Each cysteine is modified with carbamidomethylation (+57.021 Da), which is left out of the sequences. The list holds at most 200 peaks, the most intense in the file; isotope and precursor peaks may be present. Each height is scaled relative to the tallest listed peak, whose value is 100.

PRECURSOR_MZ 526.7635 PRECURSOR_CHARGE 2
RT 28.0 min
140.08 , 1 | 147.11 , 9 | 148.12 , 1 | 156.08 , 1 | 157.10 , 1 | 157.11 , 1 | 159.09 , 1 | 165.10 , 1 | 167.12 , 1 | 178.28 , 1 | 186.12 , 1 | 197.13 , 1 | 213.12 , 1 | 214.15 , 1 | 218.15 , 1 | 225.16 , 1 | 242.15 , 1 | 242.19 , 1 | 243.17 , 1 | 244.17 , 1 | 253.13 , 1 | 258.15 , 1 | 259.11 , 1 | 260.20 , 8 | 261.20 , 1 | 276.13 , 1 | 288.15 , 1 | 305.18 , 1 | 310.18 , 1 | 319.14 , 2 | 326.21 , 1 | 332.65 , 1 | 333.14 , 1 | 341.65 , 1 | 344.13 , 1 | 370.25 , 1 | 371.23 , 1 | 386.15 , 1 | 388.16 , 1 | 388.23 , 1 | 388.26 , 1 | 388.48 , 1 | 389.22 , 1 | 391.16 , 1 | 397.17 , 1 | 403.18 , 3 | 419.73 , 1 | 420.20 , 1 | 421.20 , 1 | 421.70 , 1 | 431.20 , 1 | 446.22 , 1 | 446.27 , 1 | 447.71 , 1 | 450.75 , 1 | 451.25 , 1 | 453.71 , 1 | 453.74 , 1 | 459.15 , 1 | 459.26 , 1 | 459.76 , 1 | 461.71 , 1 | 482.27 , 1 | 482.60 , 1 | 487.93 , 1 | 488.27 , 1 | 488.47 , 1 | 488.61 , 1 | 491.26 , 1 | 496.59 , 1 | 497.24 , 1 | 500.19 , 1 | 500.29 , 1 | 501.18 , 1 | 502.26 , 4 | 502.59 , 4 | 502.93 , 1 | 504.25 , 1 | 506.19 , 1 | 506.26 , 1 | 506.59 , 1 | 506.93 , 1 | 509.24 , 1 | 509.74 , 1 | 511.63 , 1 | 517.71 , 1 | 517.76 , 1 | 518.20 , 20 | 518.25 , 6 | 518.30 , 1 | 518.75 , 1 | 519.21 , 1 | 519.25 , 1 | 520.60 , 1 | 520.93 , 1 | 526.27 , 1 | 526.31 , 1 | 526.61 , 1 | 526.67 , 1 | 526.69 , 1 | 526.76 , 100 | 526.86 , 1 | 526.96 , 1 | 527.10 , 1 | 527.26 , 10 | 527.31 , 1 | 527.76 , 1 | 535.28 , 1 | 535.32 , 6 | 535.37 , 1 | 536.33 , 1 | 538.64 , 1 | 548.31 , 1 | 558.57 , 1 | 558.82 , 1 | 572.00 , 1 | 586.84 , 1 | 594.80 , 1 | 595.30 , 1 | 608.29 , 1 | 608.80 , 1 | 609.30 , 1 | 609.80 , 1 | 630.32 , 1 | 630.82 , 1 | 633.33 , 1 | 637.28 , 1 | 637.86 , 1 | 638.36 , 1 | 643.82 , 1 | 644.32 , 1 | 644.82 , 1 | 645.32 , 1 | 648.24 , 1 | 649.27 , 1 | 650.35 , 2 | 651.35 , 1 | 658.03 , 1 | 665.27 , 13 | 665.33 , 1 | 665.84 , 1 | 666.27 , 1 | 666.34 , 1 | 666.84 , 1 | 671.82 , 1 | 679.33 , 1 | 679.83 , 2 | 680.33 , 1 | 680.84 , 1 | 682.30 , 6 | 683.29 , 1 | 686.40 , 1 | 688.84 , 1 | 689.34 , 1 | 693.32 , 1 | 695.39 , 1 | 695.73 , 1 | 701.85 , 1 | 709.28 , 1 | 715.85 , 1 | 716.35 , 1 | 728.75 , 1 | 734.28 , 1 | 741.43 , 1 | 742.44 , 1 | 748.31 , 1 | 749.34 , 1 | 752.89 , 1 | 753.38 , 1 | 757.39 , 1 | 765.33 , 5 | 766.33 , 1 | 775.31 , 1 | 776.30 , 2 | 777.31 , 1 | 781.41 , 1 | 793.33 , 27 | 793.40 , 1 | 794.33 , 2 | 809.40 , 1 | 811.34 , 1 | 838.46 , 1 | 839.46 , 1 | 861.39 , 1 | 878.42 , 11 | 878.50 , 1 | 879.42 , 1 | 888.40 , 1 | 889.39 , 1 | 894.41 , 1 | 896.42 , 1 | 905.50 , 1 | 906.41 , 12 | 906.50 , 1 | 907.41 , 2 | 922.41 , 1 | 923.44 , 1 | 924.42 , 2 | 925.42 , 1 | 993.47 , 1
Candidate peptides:
* RMDDFQLK (confidence 99%)
Elemental formula: C45H73N13O14S
Theoretical neutral mass: 1051.5121 Da
Mass error: +0.4 ppm
Backbone bonds with an ion: 7 of 7
Explained peaks: parent^2 (526.76); b6 (793.33); b4 (518.20); b5 (665.27); b7 (906.41); a7 (878.42); y1 (147.11); y2 (260.20); parent-NH3^2 (518.25); y4 (535.32); a6 (765.33); b3 (403.18); b6 13C (794.33); b6-NH3 (776.30); y5 (650.35); b7 13C (907.41); b6^2 (397.17); b4-NH3 (501.18); y2-H2O (242.19); b7-NH3 (889.39); b5^2 (333.14); int FQ (276.13); a7 13C (879.42); y7 (896.42); y3-NH3 (371.23); b5 13C (666.27); parent-H2O^2 (517.76); y3 (388.26); y3-H2O (370.25); parent-NH3^2 13C (518.75); b2 (288.15); y4-NH3 (518.30); a5 (637.28); b5-NH3 (648.24); b7^2 (453.71); int FQL (389.22); b4-H2O (500.19); y4 13C (536.33); y2 13C (261.20); b6-H2O^2 (388.16); int QL-CO (214.15); y2-NH3 (243.17); int DFQ (391.16); y1 13C (148.12); parent-NH3^2 13C2 (519.25); b3-NH3 (386.15); int QL (242.15); b6-NH3 13C (777.31); y5 13C (651.35); b6-H2O (775.31); y5-NH3 (633.33); int DDFQ (506.19); b7-H2O (888.40)

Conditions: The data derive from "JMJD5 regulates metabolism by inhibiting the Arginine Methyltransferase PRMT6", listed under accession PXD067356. Species in the dataset: Homo sapiens and Mus musculus. Experimental condition: genotype: JMJD5 wild type. Cleaved with trypsin. Instrument: Orbitrap Fusion Lumos; fragmentation: HCD.